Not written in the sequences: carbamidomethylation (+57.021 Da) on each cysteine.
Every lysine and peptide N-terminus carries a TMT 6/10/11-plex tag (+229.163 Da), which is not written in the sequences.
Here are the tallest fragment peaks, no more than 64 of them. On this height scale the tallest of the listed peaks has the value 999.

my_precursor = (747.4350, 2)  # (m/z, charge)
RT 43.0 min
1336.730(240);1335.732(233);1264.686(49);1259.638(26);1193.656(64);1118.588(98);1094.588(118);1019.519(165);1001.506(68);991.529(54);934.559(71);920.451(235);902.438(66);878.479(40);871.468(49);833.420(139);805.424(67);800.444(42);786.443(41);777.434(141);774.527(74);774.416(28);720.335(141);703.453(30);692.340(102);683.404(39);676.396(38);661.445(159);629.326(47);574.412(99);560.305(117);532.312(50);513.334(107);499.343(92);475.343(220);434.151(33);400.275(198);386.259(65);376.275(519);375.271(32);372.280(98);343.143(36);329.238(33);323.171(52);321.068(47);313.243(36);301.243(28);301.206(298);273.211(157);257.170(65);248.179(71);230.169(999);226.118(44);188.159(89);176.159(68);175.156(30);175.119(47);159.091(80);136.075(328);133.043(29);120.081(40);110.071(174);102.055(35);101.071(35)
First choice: AVCCLSVVK
Certainty: 99%
Alternative assignments: -
Chemical formula: C59[13C]8H118N14[15N]2O17S2
Share of listed intensity explained: 63%
Protein match: THUMP domain-containing protein 1 (THUMPD1, Q9NXG2)
Residues: 246-254
Taxon: Homo sapiens
Annotation: 376.275 is y1; 475.343 is y2; 574.412 is y3; 661.445 is y4; 774.527 is y5; 934.559 is y6; 1094.588 is y7; 1193.656 is y8; 301.206 is b1; 400.275 is b2; 560.305 is b3; 720.335 is b4; 833.420 is b5; 920.451 is b6; 1019.519 is b7; 1118.588 is b8; 902.438 is b6-18; 1001.506 is b7-18; 273.211 is a1; 372.280 is a2; 532.312 is a3; 692.340 is a4; 805.424 is a5; 991.529 is a7; 321.068 is int(CC); 434.151 is int(CCL); 133.043 is immonium C(cam); 230.169 is cleaved tag

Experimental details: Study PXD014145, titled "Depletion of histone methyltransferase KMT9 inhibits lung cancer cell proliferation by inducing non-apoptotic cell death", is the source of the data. The origin of the sample is Homo sapiens. Sample conditions: strain: A549; material: cells; time: 3 days after transfection; medium: DMEM with 10% fetal calf serum; mixed conditions: siControl and siKMT9alpha knock-down, 4 replicates each. Enzyme used for proteolysis: trypsin. Instrument: Q Exactive, HCD.